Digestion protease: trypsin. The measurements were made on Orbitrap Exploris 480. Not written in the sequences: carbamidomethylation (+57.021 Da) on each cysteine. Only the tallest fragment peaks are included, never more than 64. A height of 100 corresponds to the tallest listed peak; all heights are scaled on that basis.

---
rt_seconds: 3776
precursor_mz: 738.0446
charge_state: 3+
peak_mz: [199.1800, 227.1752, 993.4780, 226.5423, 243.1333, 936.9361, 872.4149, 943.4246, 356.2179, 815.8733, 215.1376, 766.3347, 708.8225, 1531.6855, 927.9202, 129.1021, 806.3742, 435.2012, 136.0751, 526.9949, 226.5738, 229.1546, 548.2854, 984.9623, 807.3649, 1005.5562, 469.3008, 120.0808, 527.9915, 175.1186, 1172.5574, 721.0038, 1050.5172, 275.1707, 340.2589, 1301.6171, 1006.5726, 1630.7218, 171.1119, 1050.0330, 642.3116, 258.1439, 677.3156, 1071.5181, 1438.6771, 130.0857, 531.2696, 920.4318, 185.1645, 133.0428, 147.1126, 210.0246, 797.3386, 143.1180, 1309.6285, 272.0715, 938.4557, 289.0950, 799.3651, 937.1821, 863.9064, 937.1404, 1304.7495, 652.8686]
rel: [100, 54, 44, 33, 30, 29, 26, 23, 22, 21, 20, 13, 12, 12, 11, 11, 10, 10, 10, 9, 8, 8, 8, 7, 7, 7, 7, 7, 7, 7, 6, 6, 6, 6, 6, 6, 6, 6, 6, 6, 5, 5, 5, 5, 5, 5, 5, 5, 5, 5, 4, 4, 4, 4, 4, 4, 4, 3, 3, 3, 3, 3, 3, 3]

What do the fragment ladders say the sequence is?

Precursor neutral mass is 2211.112 Da (m/z 738.0446, charge state 3+).

y-ion ladder, read starting at the C-terminus, from H2O plus a proton (19.018):
y1 147.1126: +128.0948 = K
y2 275.1707: +128.0581 = Q
y3 435.2012: +160.0305 = C(+57.02)
y4 548.2854: +113.0842 = L/I
y6 806.3742: +258.0888 = maybe E + E
y7 943.4246: +137.0504 = H
y8 1071.5181: +128.0935 = K
y9 1172.5574: +101.0393 = T
y10 1301.6171: +129.0597 = E
y12 1531.6855: +230.0684 = maybe D + D
The last y ion falls 680.43 short of MH+, which corresponds to a stretch of undetermined residues

b-ion series, N-terminus onward, starting at 1.007 (a proton):
b2 227.1752: +226.1679 = maybe L/I + L/I
b3 340.2589: +113.0837 = L/I
b4 469.3008: +129.0419 = E

The complement of y 1531.6855 lies 212.14 from b 469.3008: a gap that could be L/I + V

These steps get as far as {226.1679}LE{212.14}{230.0684}ETKH{258.0888}LCQK, leaving the gaps open. L = Leu or Ile.

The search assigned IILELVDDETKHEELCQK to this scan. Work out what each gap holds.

The gap of 226.1679 is II, calculated 226.168.
The gap of 212.14 is LV, calculated 212.152.
The gap of 230.0684 is DD, calculated 230.054.
The gap of 258.0888 is EE, calculated 258.085.
Calculated mass 2211.109 Da; observed 2211.112 Da.

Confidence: high
Ions assigned:
129.1021	y1-H2O
130.0857	y1-NH3
133.0428	immonium C(cam)
147.1126	y1
199.1800	a2
215.1376	int LE-CO
227.1752	b2
243.1333	int LE
258.1439	y2-NH3
275.1707	y2
289.0950	int CQ
340.2589	b3
356.2179	int ILE
435.2012	y3
469.3008	b4
548.2854	y4
642.3116	y10-H2O^2
708.8225	y11^2
766.3347	y12^2
806.3742	y6
807.3649	y13-NH3^2
815.8733	y13^2
863.9064	y14-NH3^2
872.4149	y14^2
927.9202	y15-H2O^2
936.9361	y15^2
943.4246	y7
984.9623	y16-NH3^2
993.4780	y16^2
1050.0330	y17^2
1071.5181	y8
1172.5574	y9
1301.6171	y10
1531.6855	y12
1630.7218	y13